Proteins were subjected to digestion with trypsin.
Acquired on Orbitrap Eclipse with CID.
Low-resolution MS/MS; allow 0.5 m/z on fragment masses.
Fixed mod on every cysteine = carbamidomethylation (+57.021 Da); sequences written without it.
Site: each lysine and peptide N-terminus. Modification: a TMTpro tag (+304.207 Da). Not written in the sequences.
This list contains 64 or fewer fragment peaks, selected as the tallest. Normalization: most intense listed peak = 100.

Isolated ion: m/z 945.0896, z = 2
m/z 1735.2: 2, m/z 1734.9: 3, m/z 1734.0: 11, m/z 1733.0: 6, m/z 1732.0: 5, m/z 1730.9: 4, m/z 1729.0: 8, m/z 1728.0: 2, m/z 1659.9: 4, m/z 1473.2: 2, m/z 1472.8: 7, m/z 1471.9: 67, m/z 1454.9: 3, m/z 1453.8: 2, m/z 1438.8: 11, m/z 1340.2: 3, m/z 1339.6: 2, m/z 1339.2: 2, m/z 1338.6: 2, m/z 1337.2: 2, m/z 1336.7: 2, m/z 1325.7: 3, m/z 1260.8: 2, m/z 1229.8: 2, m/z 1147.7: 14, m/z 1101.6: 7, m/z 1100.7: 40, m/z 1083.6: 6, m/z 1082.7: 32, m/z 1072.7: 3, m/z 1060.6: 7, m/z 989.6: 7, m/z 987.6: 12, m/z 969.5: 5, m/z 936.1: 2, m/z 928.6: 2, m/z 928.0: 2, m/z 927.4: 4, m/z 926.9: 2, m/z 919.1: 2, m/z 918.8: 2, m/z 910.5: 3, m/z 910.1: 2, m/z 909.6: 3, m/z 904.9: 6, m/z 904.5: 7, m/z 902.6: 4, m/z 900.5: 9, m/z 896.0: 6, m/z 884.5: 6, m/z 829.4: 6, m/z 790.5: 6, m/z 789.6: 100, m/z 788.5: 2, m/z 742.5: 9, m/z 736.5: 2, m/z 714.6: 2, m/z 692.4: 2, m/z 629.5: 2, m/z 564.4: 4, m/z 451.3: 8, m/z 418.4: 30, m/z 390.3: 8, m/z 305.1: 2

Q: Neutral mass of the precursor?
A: Using (m/z − 1.00728) × 2, the mass is 1888.165 Da.

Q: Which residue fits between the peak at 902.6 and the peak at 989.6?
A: The spacing comes out at 87.0. That corresponds to serine (S), residue mass 87.0.

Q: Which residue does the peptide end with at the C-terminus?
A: Lysine [K].

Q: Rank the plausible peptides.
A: LPNISASIPQLK, 0.99

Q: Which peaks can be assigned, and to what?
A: 390.3 [a1] | 418.4 [b1] | 451.3 [y1] | 564.4 [y2] | 629.5 [b3] | 692.4 [y3] | 714.6 [a4] | 742.5 [b4] | 789.6 [y4] | 790.5 [y4 M+1] | 829.4 [b5] | 884.5 [y5-H2O] | 900.5 [b6] | 902.6 [y5] | 936.1 [p-H2O^2] | 969.5 [b7-H2O] | 987.6 [b7] | 989.6 [y6] | 1060.6 [y7] | 1072.7 [a8] | 1082.7 [b8-H2O] | 1100.7 [b8] | 1101.6 [b8 M+1] | 1147.7 [y8] | 1260.8 [y9] | 1325.7 [b10] | 1438.8 [b11] | 1453.8 [y11-H2O] | 1454.9 [y11-NH3] | 1471.9 [y11] | 1472.8 [y11 M+1]

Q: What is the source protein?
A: Isocitrate dehydrogenase [NADP] (J4032_23620, A0ABY3WN71), residues 83 to 94; number of other genes with the same peptide: 1.

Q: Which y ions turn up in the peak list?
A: y1, y2, y3, y4, y5, y6, y7, y8, y9 and y11.

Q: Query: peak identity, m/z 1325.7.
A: Peak at m/z 1325.7, assigned b10: the first 10 residues (LPNISASIPQ), charge 1+.

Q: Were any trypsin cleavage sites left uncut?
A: No site was missed.